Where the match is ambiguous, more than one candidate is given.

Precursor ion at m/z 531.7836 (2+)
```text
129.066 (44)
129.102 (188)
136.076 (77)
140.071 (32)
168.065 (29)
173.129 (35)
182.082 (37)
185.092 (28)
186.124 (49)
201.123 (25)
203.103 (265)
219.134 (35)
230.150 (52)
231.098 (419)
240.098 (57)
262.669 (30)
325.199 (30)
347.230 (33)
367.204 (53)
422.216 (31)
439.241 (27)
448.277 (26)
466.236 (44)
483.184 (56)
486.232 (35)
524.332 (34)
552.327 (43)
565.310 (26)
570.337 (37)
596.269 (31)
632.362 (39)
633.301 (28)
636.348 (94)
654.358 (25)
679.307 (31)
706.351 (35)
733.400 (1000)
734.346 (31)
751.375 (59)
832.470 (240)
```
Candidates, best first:
* TEVPARNLY (99%)
Mods: none
Calculated mass: 1061.5506 Da
Mass error: +2.0 ppm
Share of listed intensity explained: 69%
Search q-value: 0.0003
Neutral mass: 1061.553 Da
Peak annotations:
```text
129.066 (44) = ?
129.102 (188) = ?
136.076 (77) = Imm-Y
140.071 (32) = ?
168.065 (29) = ?
173.129 (35) = ?
182.082 (37) = y1
185.092 (28) = ?
186.124 (49) = ?
201.123 (25) = ?
203.103 (265) = a2
219.134 (35) = ?
230.150 (52) = ?
231.098 (419) = b2
240.098 (57) = ?
262.669 (30) = ?
325.199 (30) = int PAR
347.230 (33) = ?
367.204 (53) = y6^2+
422.216 (31) = ?
439.241 (27) = int PARN
448.277 (26) = ?
466.236 (44) = ?
483.184 (56) = ?
486.232 (35) = ?
524.332 (34) = ?
552.327 (43) = int PARNL
565.310 (26) = y4
570.337 (37) = ?
596.269 (31) = ?
632.362 (39) = ?
633.301 (28) = ?
636.348 (94) = y5
654.358 (25) = b6
679.307 (31) = ?
706.351 (35) = ?
733.400 (1000) = y6
734.346 (31) = ?
751.375 (59) = b7-17
832.470 (240) = y7
```

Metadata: The sample originates from Homo sapiens. Sample preparation did not include digestion with a protease. These spectra were measured on Orbitrap Fusion.